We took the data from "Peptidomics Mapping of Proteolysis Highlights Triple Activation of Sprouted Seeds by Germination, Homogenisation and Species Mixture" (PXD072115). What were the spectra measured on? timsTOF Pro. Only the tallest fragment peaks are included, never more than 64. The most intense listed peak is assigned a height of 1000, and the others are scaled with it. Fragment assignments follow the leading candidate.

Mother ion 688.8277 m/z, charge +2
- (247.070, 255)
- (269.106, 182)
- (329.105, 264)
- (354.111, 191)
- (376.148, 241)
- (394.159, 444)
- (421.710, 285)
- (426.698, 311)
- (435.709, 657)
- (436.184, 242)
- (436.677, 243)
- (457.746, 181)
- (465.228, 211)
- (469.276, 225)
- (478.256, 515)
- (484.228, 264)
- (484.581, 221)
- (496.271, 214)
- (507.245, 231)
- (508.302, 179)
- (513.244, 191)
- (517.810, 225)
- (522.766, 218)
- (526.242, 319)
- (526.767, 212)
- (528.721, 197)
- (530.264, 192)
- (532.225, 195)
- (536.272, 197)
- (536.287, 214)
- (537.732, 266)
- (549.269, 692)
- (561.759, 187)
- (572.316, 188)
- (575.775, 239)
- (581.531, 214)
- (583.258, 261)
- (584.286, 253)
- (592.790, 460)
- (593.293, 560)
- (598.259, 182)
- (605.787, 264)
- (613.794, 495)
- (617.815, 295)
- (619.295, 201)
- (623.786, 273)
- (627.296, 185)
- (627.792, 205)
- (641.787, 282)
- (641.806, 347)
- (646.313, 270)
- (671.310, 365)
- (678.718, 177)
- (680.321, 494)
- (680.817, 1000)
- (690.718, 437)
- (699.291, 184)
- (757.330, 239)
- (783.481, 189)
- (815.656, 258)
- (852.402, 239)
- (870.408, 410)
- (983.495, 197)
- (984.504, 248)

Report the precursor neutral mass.
1375.641 Da; that is (m/z − 1.00728) times 2.

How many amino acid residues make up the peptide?
13 amino acid residues.

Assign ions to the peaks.
- 394.159: y4
- 507.245: y5 +I
- 269.106: b2 +HM
- 526.242: b4 +KE
- 583.258: b5 +G
- 757.330: b7 +SS
- 870.408: b8 +I
- 435.709: b8^2
- 983.495: b9 +I
- 549.269: b10^2 +N
- 592.790: b11^2 +S
- 376.148: y4-18
- 852.402: b8-18
- 426.698: b8-18^2
- 584.286: b11-17^2
- 627.296: b12-18^2
- 627.792: b12-17^2
- 680.321: prec-17^2
- 593.293: b11^2 M+1

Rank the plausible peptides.
HMKEGSSIINSSS
Match confidence: 0.99

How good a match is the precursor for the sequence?
Theoretical m/z 688.8274; mass error +0.5 ppm.